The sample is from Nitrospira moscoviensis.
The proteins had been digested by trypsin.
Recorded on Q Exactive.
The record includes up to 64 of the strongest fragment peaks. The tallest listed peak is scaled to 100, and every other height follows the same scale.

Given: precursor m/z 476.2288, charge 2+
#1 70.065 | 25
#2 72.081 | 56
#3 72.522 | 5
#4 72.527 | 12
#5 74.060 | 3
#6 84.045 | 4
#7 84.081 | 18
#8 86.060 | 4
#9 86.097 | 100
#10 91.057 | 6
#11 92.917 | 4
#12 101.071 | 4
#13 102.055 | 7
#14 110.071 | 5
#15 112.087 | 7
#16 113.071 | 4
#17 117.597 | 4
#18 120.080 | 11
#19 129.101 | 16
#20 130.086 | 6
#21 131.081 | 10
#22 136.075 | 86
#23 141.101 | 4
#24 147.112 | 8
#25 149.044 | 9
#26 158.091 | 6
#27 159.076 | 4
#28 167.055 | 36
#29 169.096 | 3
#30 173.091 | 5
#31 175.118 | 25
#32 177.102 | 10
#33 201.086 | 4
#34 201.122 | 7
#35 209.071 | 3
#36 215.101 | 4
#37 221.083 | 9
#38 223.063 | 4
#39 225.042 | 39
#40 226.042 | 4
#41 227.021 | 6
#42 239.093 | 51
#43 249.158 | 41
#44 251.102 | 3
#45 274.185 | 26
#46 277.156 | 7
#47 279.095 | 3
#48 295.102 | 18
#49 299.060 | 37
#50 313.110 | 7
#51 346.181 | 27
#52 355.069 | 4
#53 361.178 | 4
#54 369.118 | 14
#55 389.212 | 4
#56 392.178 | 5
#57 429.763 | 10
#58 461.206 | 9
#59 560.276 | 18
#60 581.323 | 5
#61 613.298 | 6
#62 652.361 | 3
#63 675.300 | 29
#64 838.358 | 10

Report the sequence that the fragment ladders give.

For precursor m/z 476.2288 and charge 2+: neutral mass 950.443 Da.

From a start of water plus a proton (19.018), the y ions read from the C-terminal end:
y1 175.118: +156.100 = R
y3 346.181: +171.063 = a gap that fits G + N (order open)
y4 461.206: +115.025 = D
y5 560.276: +99.070 = V
y6 675.300: +115.024 = D
y7 838.358: +163.058 = Y
Remainder from the last y ion to MH+: 113.09 = L/I

b series, N-terminal residue first, counted from a proton (1.007):
b2 277.156: +276.149 = a gap that fits L/I + Y (order open)
b3 392.178: +115.022 = D

The steps fix LYDVD[171.063 Da]R, where a mass stands for residues that they leave open. Each L may be isoleucine.

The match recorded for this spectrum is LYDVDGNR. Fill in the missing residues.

GN accounts for the 171.063 gap (calc. 171.064).
The whole peptide comes to 950.446 Da, against 950.443 measured.

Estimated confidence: 0.99
Annotated peaks: [(72.081, "immonium V"), (86.097, "immonium L/I"), (112.087, "immonium R-NH3"), (136.075, "immonium Y"), (158.091, "y1-NH3"), (175.118, "y1"), (215.101, "int(DV)"), (249.158, "a2"), (251.102, "int(YD-CO)"), (277.156, "b2"), (279.095, "int(YD)"), (346.181, "y3"), (392.178, "b3"), (461.206, "y4"), (560.276, "y5"), (675.300, "y6"), (838.358, "y7")]